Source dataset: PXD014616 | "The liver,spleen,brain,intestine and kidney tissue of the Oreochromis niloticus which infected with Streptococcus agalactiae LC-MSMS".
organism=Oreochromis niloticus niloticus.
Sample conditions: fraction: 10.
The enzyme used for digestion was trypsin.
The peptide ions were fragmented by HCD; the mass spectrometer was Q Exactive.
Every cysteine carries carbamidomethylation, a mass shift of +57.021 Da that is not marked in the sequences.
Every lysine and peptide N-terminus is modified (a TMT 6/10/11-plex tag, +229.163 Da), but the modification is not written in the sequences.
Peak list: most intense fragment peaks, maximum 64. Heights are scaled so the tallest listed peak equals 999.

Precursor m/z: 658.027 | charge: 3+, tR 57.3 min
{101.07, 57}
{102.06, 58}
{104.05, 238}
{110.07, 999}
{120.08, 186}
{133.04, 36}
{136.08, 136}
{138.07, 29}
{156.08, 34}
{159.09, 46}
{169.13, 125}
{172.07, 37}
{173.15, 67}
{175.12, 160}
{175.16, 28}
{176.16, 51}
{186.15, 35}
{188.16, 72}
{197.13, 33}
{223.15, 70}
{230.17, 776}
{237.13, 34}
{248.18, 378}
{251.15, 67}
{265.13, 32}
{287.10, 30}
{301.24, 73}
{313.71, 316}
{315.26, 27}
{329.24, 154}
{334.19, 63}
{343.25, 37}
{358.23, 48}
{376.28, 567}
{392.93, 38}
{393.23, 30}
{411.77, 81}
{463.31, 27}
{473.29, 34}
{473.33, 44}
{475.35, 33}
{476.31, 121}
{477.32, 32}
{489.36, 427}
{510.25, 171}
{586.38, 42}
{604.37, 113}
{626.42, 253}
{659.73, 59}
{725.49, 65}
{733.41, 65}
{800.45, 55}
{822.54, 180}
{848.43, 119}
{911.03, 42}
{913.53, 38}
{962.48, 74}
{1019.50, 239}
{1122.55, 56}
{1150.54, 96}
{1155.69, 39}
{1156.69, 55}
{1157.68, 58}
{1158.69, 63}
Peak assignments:
| m/z | ion |
|---|---|
| 376.28 | y1 +K |
| 489.36 | y2 +L |
| 626.42 | y3 +H |
| 313.71 | y3^2+ |
| 725.49 | y4 +V |
| 822.54 | y5 +P |
| 411.77 | y5^2+ |
| 329.24 | b1 +V |
| 476.31 | b2 +F |
| 604.37 | b3 +Q |
| 733.41 | b4 +E |
| 848.43 | b5 +D |
| 962.48 | b6 +N |
| 1019.50 | b7 +G |
| 1150.54 | b8 +M |
| 301.24 | a1 |
| 1122.55 | a8 |
| 169.13 | internal-PV-28 |
| 172.07 | internal-NG |
| 197.13 | internal-PV |
| 223.15 | internal-HL-28 |
| 237.13 | internal-VH |
| 251.15 | internal-HL |
| 287.10 | internal-DNG |
| 334.19 | internal-PVH |
| 101.07 | immonium Q |
| 102.06 | immonium E |
| 104.05 | immonium M |
| 110.07 | immonium H |
| 120.08 | immonium F |
| 230.17 | intact tag |
Sequence: VFQEDNGMPVHLK (0.99)
Elemental formula: C83[13C]8H144N20[15N]2O24S
Matched intensity: 74%
Bond coverage: 12 of 12
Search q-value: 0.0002
Protein match: Cytochrome c oxidase subunit 7A2, mitochondrial (COX7A2, I3KR48)
Protein positions: 36-48